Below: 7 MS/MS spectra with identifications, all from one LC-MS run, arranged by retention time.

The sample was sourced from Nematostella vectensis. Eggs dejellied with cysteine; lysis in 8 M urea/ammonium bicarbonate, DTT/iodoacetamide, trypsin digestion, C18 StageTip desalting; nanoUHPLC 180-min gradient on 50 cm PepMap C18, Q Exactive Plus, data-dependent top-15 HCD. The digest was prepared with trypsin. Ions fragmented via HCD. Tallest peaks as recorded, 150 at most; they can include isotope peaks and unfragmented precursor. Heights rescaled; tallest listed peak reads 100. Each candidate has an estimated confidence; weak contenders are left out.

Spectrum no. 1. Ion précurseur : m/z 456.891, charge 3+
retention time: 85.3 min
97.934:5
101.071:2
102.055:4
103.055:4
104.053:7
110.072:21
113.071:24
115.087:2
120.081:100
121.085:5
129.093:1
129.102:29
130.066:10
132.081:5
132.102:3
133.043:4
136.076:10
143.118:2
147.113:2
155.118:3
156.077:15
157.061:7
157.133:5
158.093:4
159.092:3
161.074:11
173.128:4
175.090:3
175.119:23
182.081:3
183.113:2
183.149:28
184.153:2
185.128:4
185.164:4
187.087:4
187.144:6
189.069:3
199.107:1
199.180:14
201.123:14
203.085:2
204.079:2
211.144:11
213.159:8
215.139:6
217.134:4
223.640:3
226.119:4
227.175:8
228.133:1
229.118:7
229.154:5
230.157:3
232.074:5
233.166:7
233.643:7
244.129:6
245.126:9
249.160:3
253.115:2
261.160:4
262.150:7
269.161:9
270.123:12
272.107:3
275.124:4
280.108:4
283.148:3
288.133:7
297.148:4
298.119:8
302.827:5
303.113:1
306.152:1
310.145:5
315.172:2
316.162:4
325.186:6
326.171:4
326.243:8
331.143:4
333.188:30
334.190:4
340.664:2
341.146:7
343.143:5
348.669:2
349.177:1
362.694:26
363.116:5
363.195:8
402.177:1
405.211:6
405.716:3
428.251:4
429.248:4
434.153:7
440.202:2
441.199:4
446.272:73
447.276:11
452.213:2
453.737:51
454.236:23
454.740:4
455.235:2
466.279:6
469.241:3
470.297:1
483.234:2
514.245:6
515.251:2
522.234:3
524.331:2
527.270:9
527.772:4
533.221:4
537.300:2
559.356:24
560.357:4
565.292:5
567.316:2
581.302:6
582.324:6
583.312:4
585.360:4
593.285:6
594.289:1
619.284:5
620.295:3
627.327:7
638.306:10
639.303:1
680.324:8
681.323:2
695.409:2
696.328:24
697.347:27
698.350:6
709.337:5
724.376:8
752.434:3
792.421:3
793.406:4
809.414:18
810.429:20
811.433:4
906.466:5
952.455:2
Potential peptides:
  EWFPLDDYKR (99%)
Share of listed intensity explained: 29%
Cleavage: one end was not made by the enzyme
Fragment ions:
mz,ion
120.081,imm(F)
453.737,y7^2
696.328,y5
454.236,y7^2 M+1
175.119,y1
809.414,y6
136.076,imm(Y)
527.270,y8^2
298.119,b2-18
233.643,y3^2
288.133,a2
581.302,y4
405.211,y6^2
466.279,y3
121.085,imm(F) M+1
302.827,y7^3
906.466,y7
441.199,internal PLDD
158.093,y1-17
102.055,a1
326.171,internal PLD
527.772,y8^2 M+1
454.740,y7^2 M+2
159.092,imm(W)
405.716,y6^2 M+1
348.669,y5^2

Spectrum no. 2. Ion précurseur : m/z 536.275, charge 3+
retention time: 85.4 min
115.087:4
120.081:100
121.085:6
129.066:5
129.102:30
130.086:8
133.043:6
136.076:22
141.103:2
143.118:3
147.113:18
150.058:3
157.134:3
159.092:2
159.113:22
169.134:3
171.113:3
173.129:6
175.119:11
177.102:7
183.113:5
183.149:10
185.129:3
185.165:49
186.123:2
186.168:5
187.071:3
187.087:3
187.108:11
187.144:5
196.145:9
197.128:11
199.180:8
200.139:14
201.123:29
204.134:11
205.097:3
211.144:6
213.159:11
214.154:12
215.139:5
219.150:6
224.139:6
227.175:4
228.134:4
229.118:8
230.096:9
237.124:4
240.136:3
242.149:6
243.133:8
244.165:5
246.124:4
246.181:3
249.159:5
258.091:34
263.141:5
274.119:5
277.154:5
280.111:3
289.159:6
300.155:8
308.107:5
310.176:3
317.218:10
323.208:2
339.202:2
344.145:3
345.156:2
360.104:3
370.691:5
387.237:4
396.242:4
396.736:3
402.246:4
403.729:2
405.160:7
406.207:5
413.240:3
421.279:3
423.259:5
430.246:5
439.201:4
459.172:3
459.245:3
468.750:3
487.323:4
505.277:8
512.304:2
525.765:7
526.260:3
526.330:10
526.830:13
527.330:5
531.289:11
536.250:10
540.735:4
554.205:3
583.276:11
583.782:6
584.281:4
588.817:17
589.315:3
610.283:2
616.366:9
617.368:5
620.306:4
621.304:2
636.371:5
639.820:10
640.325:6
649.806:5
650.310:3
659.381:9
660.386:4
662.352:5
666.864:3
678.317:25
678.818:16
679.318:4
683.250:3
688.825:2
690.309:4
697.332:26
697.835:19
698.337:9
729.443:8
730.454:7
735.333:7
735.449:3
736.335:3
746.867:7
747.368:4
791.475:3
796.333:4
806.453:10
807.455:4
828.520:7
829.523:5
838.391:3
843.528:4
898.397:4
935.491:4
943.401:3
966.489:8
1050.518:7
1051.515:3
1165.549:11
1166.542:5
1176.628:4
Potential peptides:
  LVDIDDEFKENLR isolated at M+1 (99%)
Share of listed intensity explained: 34%
Fragment ions:
mz,ion
120.081,imm(F)
185.165,a2
697.332,y11^2
697.835,y11^2 M+1
583.276,y9^2
175.119,y1
531.289,y4
1165.549,y9
213.159,b2
639.820,y10^2
806.453,y6
698.337,y11^2 M+2
659.381,y5
746.867,y12^2
1050.518,y8
525.765,y8^2
583.782,y9^2 M+1
121.085,imm(F) M+1
640.325,y10^2 M+1
1166.542,y9 M+1
186.168,a2 M+1
423.259,b4-18
660.386,y5 M+1
584.281,y9^2 M+2
935.491,y7
747.368,y12^2 M+1
402.246,y3
807.455,y6 M+1
344.145,internal DID
360.104,internal DDE
310.176,b3-18
459.245,y7-18^2
1051.515,y8 M+1
459.172,internal DIDD
403.729,y6^2
688.825,y11-17^2

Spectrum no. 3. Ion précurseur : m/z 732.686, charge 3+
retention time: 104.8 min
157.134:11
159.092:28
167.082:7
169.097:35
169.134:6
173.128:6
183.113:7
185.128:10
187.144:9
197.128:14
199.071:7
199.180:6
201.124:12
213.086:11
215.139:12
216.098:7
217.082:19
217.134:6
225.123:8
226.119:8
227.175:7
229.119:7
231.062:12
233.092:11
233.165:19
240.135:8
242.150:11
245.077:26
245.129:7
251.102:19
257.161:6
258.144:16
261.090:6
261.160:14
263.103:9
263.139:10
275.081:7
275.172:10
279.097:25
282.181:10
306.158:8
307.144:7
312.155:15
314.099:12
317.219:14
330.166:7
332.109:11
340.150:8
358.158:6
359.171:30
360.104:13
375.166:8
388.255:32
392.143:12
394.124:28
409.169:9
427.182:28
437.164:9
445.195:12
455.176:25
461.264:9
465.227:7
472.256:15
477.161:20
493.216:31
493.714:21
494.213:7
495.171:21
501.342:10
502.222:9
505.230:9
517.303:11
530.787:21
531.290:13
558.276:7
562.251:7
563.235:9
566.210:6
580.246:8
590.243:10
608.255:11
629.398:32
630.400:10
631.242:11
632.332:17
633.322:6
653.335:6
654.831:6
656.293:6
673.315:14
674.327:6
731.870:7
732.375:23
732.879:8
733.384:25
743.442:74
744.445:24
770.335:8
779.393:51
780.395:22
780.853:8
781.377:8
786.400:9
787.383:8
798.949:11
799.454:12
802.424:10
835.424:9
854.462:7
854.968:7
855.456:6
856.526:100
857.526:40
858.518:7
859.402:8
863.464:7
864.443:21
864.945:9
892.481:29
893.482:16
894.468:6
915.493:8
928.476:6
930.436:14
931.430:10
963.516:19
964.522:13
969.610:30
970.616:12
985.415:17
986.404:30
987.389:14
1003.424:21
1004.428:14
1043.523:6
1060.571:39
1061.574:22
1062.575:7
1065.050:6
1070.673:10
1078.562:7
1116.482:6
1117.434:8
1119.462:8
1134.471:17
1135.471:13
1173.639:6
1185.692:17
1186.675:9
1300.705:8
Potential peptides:
  QMLHYNTDMPAIFDEIQK isolated at M+2 (98%)
Share of listed intensity explained: 27%
Fragment ions:
mz,ion
779.393,y6
1060.571,y9
388.255,y3
493.216,b4-17
986.404,b8-17
892.481,y7
780.395,y6 M+1
1061.574,y9 M+1
1003.424,b8
530.787,y9^2
963.516,y8
1134.471,b9
985.415,b8-18
632.332,y5
258.144,y2-17
893.482,y7 M+1
1004.428,b8 M+1
673.315,b5
964.522,y8 M+1
1135.471,b9 M+1
531.290,y9^2 M+1
392.143,internal FDE
517.303,y4
275.172,y2
282.181,internal PAI
502.222,b8^2
505.230,internal IFDE
1117.434,b9-17
770.335,b6-17
340.150,internal DEI-18
1062.575,y9 M+2
656.293,b5-17
358.158,internal DEI
257.161,y2-18

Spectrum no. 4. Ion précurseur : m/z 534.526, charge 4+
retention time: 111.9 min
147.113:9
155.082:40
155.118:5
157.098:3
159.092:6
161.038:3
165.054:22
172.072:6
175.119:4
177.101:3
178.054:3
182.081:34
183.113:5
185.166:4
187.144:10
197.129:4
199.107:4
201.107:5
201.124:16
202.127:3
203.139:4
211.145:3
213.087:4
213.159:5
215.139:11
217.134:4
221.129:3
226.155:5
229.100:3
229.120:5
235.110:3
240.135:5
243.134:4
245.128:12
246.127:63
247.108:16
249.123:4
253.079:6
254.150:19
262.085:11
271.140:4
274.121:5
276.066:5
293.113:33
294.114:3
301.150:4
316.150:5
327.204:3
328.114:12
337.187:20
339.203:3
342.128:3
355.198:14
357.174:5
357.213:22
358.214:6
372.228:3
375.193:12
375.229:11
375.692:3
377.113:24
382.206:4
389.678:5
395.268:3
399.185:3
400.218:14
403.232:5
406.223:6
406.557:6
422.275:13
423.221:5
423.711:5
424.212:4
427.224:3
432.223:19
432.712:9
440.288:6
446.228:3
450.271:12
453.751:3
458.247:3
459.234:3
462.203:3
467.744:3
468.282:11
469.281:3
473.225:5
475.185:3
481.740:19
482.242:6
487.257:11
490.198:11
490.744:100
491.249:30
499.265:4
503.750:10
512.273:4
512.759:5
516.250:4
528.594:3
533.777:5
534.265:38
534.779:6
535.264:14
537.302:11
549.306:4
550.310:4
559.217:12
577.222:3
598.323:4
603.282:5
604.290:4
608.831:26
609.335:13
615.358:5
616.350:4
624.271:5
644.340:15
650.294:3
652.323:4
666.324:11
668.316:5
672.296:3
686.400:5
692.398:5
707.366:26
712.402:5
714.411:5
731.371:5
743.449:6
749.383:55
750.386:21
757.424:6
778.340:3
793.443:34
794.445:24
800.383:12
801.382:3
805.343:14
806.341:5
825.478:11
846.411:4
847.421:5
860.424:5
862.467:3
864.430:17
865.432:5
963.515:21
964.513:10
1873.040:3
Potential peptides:
  TC[+57.0215]DLSLDIPGVTLPDDFKK isolated at M+1 (99%)
Share of listed intensity explained: 25%
Fragment ions:
mz,ion
749.383,y6
608.831,y11^2
377.113,b3
963.515,y8
750.386,y6 M+1
254.150,internal PGV
805.343,b7
355.198,internal PGVT
609.335,y11^2 M+1
422.275,y3
328.114,internal PDD
375.193,y6^2
559.217,b5-18
262.085,b2
490.198,b4
537.302,y4
468.282,internal PGVTL
964.513,y8 M+1
147.113,y1
406.223,y11^3
406.557,y11^3 M+1
316.150,internal DLS
731.371,y6-18
806.341,b7 M+1
423.221,y7-17^2
652.323,y5
862.467,y7
672.296,b6-18
375.692,y6^2 M+1
469.281,internal PGVTL M+1
462.203,a4
475.185,internal PDDF

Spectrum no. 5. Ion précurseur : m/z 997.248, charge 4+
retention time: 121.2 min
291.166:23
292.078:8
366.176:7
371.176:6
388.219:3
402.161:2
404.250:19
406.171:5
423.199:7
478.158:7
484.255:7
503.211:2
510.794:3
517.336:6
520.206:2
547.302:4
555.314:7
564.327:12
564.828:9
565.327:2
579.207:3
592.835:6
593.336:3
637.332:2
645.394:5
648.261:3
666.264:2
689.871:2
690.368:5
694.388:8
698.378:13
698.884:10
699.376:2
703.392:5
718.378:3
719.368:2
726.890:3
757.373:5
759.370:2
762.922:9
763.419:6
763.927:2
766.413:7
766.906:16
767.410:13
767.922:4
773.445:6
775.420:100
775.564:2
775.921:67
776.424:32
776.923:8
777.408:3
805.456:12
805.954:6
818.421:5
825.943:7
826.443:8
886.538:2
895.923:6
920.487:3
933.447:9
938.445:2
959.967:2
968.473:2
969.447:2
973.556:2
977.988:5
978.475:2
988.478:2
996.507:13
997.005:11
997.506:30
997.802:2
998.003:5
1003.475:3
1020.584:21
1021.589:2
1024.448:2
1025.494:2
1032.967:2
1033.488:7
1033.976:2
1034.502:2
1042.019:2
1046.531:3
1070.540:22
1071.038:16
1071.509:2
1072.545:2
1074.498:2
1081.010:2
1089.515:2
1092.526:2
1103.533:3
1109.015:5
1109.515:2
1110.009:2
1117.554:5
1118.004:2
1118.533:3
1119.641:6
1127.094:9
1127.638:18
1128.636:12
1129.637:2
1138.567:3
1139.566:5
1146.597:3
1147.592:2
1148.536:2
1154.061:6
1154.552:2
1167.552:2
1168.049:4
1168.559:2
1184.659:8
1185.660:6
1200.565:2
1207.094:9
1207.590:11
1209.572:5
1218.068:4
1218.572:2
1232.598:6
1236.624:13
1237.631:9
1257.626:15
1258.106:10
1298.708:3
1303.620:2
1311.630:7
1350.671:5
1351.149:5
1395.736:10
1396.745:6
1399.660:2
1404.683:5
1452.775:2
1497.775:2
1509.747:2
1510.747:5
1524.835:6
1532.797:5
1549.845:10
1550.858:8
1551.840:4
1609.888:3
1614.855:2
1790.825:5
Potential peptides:
  TQGDTYSADTGPLYDHTIQLGVTPGPNGPGSIQQILSGK isolated at M+2 (90%)
Share of listed intensity explained: 54%
Fragment ions:
mz,ion
775.420,y16^2
775.921,y16^2 M+1
776.424,y16^2 M+2
291.166,y3
404.250,y4
1127.638,y11
766.906,y16-17^2
698.378,y14^2
767.410,y16-17^2 M+1
564.327,y11^2
1128.636,y11 M+1
698.884,y14^2 M+1
1258.106,b24-17^2
1549.845,y16
1395.736,y14
564.828,y11^2 M+1
1550.858,y16 M+1
1184.659,y12
776.923,y16^2 M+3
826.443,y17^2 M+1
766.413,y16-18^2
423.199,internal PGPNG
825.943,y17^2
555.314,y11-18^2
366.176,internal PGPN
1185.660,y12 M+1
517.336,y5
1396.745,y14 M+1
592.835,y12^2
773.445,y7
1109.015,b21-18^2
1209.572,b23-17^2
1532.797,y16-17
645.394,y6
690.368,y14-17^2 M+1
1168.049,b22^2 M+1
1218.068,b23^2
726.890,y15^2
593.336,y12^2 M+1
1298.708,y13
648.261,b6-18
718.378,y15-17^2
1218.572,b23^2 M+1
402.161,b4
1109.515,b21-18^2 M+1
1110.009,b21-18^2 M+2
565.327,y11^2 M+2
973.556,y9
1129.637,y11 M+2
689.871,y14-17^2
1081.010,b20-17^2
1167.552,b22^2
1089.515,b20^2
886.538,y8
1168.559,b22^2 M+2
1024.448,b19-17^2
1452.775,y15
503.211,b5
1118.004,b21^2
1032.967,b19^2
666.264,b6

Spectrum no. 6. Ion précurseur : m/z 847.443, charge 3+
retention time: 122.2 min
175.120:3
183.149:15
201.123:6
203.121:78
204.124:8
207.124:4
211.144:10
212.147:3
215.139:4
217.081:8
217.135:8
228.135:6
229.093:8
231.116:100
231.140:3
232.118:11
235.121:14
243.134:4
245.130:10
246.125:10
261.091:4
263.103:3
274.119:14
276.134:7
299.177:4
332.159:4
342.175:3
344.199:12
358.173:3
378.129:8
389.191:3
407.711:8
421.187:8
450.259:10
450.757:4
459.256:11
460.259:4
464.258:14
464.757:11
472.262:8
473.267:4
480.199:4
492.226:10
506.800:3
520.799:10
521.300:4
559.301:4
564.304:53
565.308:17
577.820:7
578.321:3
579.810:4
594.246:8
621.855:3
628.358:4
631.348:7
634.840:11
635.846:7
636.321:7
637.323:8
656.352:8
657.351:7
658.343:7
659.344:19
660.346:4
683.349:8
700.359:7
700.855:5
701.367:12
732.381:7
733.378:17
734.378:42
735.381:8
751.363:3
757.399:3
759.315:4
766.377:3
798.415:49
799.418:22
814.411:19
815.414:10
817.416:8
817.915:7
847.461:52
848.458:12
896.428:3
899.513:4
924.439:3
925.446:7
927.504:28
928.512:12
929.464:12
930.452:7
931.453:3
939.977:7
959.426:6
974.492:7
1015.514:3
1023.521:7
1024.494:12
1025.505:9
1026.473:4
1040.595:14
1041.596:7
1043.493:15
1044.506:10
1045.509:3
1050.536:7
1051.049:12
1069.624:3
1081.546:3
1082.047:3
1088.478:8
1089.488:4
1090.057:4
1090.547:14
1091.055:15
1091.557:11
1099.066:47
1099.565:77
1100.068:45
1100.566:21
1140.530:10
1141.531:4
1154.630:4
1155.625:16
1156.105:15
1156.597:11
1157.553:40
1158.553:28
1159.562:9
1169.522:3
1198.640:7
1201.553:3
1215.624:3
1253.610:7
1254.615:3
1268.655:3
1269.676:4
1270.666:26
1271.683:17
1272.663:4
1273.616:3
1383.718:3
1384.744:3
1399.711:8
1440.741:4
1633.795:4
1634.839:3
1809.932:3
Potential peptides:
  VMLPPGHGPITGLINNMPHPFSTL (90%)
Share of listed intensity explained: 53%
Cleavage: one end was not made by the enzyme
Fragment ions:
mz,ion
231.116,b2
203.121,a2
1099.565,y21^2 M+1
564.304,y5
798.415,y7
1099.066,y21^2
1100.068,y21^2 M+2
1157.553,y10
1158.553,y10 M+1
1270.666,precursor^2
799.418,y7 M+1
1100.566,y21^2 M+3
565.308,y5 M+1
1155.625,y22^2
1091.055,y21-17^2 M+1
1043.493,y9
183.149,internal LP-28
1090.547,y21-17^2
235.121,internal PH
929.464,y8
344.199,b3
701.367,y6
232.118,b2 M+1
1091.557,y21-17^2 M+2
245.130,internal ML
211.144,internal LP
1140.530,y10-17
1159.562,y10 M+2
683.349,y6-18
204.124,a2 M+1
217.135,internal ML-28
229.093,internal NN
1253.610,y11-17
1050.536,y20^2
732.381,b7
228.135,internal IN
215.139,y2-18
207.124,internal PH-28
1026.473,y9-17
332.159,internal PFS
1090.057,y21-18^2
559.301,internal PGHGPI
1141.531,y10-17 M+1
480.199,internal NMPH
1440.741,y13
389.191,internal PPGH
342.175,y6-18^2
1254.615,y11-17 M+1
212.147,internal LP M+1
1383.718,y12

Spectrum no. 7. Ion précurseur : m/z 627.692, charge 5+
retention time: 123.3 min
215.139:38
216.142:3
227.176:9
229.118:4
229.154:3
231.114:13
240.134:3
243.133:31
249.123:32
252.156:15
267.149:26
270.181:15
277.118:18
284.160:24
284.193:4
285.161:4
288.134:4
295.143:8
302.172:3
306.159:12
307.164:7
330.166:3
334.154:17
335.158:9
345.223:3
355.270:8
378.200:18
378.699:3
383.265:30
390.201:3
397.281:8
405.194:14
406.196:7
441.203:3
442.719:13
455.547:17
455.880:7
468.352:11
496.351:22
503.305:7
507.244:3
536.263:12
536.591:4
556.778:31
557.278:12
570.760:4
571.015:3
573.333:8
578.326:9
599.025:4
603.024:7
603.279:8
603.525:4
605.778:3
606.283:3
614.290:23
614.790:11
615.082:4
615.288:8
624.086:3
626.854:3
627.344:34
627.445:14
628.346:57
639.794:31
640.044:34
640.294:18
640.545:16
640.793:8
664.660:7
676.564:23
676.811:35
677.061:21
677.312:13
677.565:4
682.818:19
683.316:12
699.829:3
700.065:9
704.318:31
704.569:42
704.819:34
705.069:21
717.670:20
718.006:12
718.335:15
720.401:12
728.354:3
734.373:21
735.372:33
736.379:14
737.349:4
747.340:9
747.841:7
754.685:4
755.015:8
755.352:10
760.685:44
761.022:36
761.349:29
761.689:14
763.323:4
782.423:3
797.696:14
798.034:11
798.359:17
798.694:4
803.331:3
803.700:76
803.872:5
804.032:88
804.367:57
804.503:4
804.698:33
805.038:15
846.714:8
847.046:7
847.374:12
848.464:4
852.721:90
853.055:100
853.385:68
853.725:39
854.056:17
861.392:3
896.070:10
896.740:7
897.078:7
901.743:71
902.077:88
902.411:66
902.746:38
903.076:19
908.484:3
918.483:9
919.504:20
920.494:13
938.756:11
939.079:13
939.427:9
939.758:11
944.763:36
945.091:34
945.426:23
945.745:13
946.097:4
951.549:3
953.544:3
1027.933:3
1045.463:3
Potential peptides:
  TSLEFFEEC[+57.0215]LRDIEHDVEEHDATRR isolated at M+1 (99%)
Share of listed intensity explained: 50%
Fragment ions:
mz,ion
853.055,y20^3 M+1
852.721,y20^3
902.077,y21^3 M+1
804.032,y19^3 M+1
803.700,y19^3
901.743,y21^3
853.385,y20^3 M+2
902.411,y21^3 M+2
804.367,y19^3 M+2
760.685,y18^3
853.725,y20^3 M+3
902.746,y21^3 M+3
761.022,y18^3 M+1
944.763,y22^3
945.091,y22^3 M+1
804.698,y19^3 M+3
556.778,y9^2
284.160,b3-18
945.426,y22^3 M+2
614.290,y10^2
717.670,y17^3
682.818,y11^2
378.200,y6^2
455.547,y11^3
718.335,y17^3 M+2
252.156,y4^2
442.719,y7^2
683.316,y11^2 M+1
536.263,y13^3
557.278,y9^2 M+1
718.006,y17^3 M+1
614.790,y10^2 M+1
747.340,y12^2
615.288,y10^2 M+2
455.880,y11^3 M+1
503.305,y4
747.841,y12^2 M+1
803.872,y13^2
285.161,b3-18 M+1
624.086,precursor-17^5
378.699,y6^2 M+1
330.166,internal SLE
861.392,y14^2
390.201,internal LEF
302.172,b3
507.244,y8^2
606.283,y10-17^2 M+1
605.778,y10-17^2